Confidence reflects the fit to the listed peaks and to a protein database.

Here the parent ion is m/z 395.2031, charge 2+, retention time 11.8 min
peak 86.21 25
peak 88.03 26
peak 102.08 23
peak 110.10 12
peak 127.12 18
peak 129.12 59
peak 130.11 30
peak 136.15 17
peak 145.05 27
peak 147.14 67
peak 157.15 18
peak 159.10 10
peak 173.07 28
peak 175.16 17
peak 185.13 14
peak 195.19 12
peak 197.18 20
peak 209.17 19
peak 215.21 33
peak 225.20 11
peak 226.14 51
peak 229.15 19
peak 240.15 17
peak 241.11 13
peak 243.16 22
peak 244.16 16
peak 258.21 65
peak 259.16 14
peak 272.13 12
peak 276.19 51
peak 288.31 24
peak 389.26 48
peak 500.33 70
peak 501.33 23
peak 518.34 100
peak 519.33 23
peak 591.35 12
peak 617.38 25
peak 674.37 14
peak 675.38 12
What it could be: {"DGVEIEK": "very high"}
Mods: none
Formula: C33H56N8O14
Monoisotopic mass: 788.3916 Da
Error: +0.1 ppm
Backbone bonds with an ion: 6 of 6
From protein: Titin (TTN, Q8WZ42)
Position in protein: 28922-28928
Organism: Homo sapiens
Residues the ladder does not order: none
Peak labels:
m/z 86.21: L/I immonium
m/z 88.03: a1
m/z 129.12: y1-H2O
m/z 145.05: a2
m/z 147.14: y1
m/z 173.07: b2
m/z 258.21: y2-H2O
m/z 272.13: b3
m/z 276.19: y2
m/z 389.26: y3
m/z 518.34: y4
m/z 519.33: y4 isotope
m/z 617.38: y5
m/z 674.37: y6

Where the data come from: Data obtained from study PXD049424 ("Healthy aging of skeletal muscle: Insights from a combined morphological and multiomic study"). This sample is of Homo sapiens origin. Recorded for this sample: material: skeletal muscle biopsy; clinical group: healthy (no neuromuscular disorder); extract: whole tissue protein lysate, tryptic digest. Proteolytic enzyme: trypsin. Instrument: Orbitrap Fusion Lumos; fragmentation: HCD. Fragment masses are of low resolution, good to about 0.5 m/z.